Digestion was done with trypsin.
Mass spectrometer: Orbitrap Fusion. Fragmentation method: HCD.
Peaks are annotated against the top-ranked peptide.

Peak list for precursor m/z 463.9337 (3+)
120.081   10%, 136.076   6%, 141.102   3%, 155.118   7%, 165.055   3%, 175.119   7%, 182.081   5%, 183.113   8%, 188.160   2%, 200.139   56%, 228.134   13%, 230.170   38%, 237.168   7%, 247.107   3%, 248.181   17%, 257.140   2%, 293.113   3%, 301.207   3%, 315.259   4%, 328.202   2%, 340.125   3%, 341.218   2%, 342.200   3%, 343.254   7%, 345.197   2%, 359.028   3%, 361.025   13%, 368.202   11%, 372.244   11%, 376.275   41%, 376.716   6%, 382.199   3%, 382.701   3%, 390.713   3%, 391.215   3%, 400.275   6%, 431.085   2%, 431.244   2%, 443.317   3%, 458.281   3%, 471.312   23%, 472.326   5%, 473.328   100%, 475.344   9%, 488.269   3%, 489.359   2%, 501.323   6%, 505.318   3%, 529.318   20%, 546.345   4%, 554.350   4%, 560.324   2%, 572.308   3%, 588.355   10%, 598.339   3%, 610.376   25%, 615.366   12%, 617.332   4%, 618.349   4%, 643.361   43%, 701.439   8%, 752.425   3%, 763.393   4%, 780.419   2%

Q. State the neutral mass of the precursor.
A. Multiplying (m/z − 1.00728) by 3 gives a neutral mass of 1388.779 Da.

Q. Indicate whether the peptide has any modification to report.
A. Yes. On the peptide: a TMT 6/10/11-plex tag on the N-terminus and a TMT 6/10/11-plex tag on K8.

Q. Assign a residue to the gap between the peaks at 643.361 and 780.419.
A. For a gap of 137.058, the match is histidine (H), with residue mass 137.059.

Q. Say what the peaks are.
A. 376.275 = y1 +K[TMT6plex], 610.376 = y3 +FS, 431.244 = y5²⁺ +NH, 343.254 = b1 +[TMT6plex]-L, 400.275 = b2 +G, 529.318 = b3 +E, 643.361 = b4 +N, 780.419 = b5 +H, 390.713 = b5²⁺, 763.393 = b5-NH3, 382.199 = b5-NH3²⁺, 315.259 = a1, 501.323 = a3, 615.366 = a4, 752.425 = a5, 120.081 = imm F, 230.170 = intact tag

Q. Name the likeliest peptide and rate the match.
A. [TMT6plex]-LGENHFSK[TMT6plex], probability 0.95

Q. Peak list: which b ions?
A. b1, b2, b3, b4 and b5.